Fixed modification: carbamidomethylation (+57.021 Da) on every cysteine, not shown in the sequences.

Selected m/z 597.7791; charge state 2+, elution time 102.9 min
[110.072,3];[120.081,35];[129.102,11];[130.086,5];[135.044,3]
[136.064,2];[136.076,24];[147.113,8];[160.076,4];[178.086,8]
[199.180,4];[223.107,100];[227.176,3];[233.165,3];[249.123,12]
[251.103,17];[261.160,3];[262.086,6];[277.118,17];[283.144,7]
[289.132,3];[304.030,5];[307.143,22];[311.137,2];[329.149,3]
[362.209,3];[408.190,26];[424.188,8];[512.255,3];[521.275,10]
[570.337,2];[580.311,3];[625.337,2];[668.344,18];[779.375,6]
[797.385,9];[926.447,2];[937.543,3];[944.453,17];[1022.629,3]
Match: SYFEFLTCK (prob. 99%)
Modifications: only the fixed ones; Intensity explained: 88%; Cleavages seen: 7 of 8; Source protein: Uncharacterized protein (HCBAA847_1090, A0AAI8MIX3); Protein's organism: Helicobacter cinaedi; Measured neutral mass: 1193.544 Da; Order not fixed by the main ion series: S1-Y2
Interpreted peaks:
147.113: y1
307.143: y2
408.190: y3
521.275: y4
668.344: y5
797.385: y6
944.453: y7
251.103: b2
129.102: y1-H2O
130.086: y1-NH3
289.132: y2-H2O
779.375: y6-H2O
926.447: y7-H2O
223.107: a2
233.165: internal-FL-CO
249.123: internal-FE-CO
261.160: internal-FL
262.086: internal-TC
277.118: internal-FE
283.144: internal-YF-CO
311.137: internal-YF
362.209: internal-FLT
424.188: internal-FEF
120.081: imm F
136.076: imm Y

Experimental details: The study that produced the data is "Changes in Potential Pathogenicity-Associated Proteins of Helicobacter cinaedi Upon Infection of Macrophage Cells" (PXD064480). Species of origin: Helicobacter cinaedi CCUG 18818 = ATCC BAA-847. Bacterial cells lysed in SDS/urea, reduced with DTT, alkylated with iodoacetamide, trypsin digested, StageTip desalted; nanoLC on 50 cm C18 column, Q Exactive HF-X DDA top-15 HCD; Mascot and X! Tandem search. The sample was digested using trypsin.